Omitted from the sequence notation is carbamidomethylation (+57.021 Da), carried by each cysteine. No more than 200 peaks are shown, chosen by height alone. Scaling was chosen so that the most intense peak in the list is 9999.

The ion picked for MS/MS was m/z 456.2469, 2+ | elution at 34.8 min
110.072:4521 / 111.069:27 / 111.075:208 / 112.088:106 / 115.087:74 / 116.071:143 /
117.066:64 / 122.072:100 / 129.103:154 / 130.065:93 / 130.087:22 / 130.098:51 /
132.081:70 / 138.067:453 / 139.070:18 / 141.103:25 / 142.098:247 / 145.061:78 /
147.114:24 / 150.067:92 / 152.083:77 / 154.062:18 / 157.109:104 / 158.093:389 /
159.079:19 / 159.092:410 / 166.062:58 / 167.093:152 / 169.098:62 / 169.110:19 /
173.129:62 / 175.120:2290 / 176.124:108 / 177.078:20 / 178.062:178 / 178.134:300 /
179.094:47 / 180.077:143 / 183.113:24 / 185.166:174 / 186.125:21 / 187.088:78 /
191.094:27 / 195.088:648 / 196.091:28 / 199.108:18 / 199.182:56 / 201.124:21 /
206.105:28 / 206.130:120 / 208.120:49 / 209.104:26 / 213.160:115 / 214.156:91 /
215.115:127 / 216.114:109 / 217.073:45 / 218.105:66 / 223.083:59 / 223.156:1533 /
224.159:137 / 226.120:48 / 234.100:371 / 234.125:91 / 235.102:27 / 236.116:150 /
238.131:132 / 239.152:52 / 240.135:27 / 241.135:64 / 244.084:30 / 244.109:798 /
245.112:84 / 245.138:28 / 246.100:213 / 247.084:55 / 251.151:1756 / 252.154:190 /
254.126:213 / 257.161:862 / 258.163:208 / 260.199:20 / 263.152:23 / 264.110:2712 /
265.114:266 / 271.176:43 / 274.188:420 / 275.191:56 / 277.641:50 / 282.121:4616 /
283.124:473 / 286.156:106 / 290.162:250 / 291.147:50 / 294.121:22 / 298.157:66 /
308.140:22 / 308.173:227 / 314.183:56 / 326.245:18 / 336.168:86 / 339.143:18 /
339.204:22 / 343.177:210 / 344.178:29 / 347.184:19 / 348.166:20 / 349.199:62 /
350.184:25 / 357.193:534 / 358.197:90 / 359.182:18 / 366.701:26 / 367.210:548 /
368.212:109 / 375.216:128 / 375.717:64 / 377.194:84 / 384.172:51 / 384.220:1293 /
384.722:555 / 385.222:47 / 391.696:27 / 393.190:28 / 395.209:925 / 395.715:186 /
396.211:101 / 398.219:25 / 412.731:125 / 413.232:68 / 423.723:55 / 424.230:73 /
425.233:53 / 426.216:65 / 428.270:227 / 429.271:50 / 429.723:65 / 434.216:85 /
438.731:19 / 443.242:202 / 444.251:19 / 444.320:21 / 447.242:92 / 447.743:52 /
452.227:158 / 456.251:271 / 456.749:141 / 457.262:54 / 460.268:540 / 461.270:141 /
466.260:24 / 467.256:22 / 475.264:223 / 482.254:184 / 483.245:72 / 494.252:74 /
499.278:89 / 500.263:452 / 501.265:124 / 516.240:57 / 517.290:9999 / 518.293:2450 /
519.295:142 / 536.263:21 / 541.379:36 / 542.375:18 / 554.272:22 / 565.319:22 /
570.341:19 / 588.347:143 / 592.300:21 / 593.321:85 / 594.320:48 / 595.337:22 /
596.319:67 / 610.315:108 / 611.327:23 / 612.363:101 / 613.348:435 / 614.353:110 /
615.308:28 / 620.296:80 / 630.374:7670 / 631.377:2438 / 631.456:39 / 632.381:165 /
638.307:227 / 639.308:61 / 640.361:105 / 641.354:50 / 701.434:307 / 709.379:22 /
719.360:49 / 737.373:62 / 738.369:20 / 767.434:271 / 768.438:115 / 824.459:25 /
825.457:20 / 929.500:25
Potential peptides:
#1 SGHLGWVR (0.99)
Formula: C41H62N14O10
Intensity explained: 86%
Protein: Pleiotropic regulator 1 (PLRG1, O43660)
Location: 201-208
Species: Homo sapiens
Order taken from the database: none
Ions assigned:
H immonium: 110.072
H immonium M+1: 111.075
R-NH3 immonium: 112.088
a(2): 117.066
b(2): 145.061
y(1)-H2O: 157.109
y(1)-NH3: 158.093
W immonium: 159.092
internal-GH-CO: 167.093
y(1): 175.120
y(1) M+1: 176.124
internal-GH: 195.088
internal-GH M+1: 196.091
internal-GW-CO: 216.114
internal-HL-CO: 223.156
internal-HL-CO M+1: 224.159
internal-GW: 244.109
internal-GW M+1: 245.112
internal-HL: 251.151
internal-HL M+1: 252.154
a(3): 254.126
y(2)-NH3: 257.161
internal-WV-CO: 258.163
b(3)-H2O: 264.110
b(3)-H2O M+1: 265.114
y(2): 274.188
y(2) M+1: 275.191
b(3): 282.121
b(3) M+1: 283.124
internal-WV: 286.156
internal-GHL: 308.173
internal-GWV: 343.177
internal-GWV M+1: 344.178
internal-LGW: 357.193
internal-LGW M+1: 358.197
a(4): 367.210
a(4) M+1: 368.212
b(4)-H2O: 377.194
y(6) 2+: 384.220
y(6) 2+ M+1: 384.722
y(6) 2+ M+2: 385.222
b(4): 395.209
b(4) M+1: 396.211
y(7) 2+: 412.731
y(7) 2+ M+1: 413.232
a(5): 424.230
b(5)-H2O: 434.216
y(3)-NH3: 443.242
precursor-H2O 2+: 447.242
precursor-H2O 2+ M+1: 447.743
b(5): 452.227
y(3): 460.268
y(3) M+1: 461.270
internal-HLGW: 494.252
y(4)-H2O: 499.278
y(4)-NH3: 500.263
y(4)-NH3 M+1: 501.265
y(4): 517.290
y(4) M+1: 518.293
y(4) M+2: 519.295
a(6): 610.315
y(5)-NH3: 613.348
y(5)-NH3 M+1: 614.353
b(6)-H2O: 620.296
y(5): 630.374
y(5) M+1: 631.377
y(5) M+2: 632.381
b(6): 638.307
b(6) M+1: 639.308
a(7): 709.379
b(7)-H2O: 719.360
b(7): 737.373
y(6): 767.434
y(6) M+1: 768.438
y(7): 824.459
y(7) M+1: 825.457

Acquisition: Species of origin: Homo sapiens. Fragmented by HCD.